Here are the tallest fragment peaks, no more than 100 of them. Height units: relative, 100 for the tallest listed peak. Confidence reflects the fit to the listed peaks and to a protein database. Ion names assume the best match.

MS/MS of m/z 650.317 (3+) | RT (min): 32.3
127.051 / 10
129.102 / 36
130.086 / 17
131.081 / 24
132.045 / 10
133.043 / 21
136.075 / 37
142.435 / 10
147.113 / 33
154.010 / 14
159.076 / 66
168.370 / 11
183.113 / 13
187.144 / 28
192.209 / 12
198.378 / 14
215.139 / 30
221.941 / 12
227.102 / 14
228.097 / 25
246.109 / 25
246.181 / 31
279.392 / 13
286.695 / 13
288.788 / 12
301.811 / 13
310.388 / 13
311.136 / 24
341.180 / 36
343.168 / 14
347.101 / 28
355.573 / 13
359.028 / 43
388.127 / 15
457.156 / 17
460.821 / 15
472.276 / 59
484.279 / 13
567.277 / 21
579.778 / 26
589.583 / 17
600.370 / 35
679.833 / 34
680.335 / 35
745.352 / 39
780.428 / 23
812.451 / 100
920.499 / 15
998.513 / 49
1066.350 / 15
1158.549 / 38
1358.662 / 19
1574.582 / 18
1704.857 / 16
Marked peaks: 129.102 is y1-H2O+, 130.086 is y1-NH3+, 131.081 is a2+, 133.043 is imm C(cam), 147.113 is y1+, 159.076 is b2+, 187.144 is int TL-CO, 215.139 is int TL, 227.102 is int EP, 228.097 is b3-H2O+, 246.109 is b3+, 246.181 is y2+, 341.180 is int PDK, 347.101 is int C(cam)GE, 472.276 is y4+, 567.277 is int PDKPE, 579.778 is y10++, 600.370 is y5+, 679.833 is y12++, 680.335 is y12++ isotope, 745.352 is y13++, 812.451 is y7+, 998.513 is y9+, 1158.549 is y10+, 1358.662 is y12+
Top candidate: TGSTLMSLC(cam)GEPDKPEVK
Estimated confidence: very high
Runners-up: n/a
PTMs: carbamidomethylation on C9
Cleavages seen: 11 of 17
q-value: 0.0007

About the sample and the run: Cleavage enzyme: trypsin. Acquired on Orbitrap Fusion.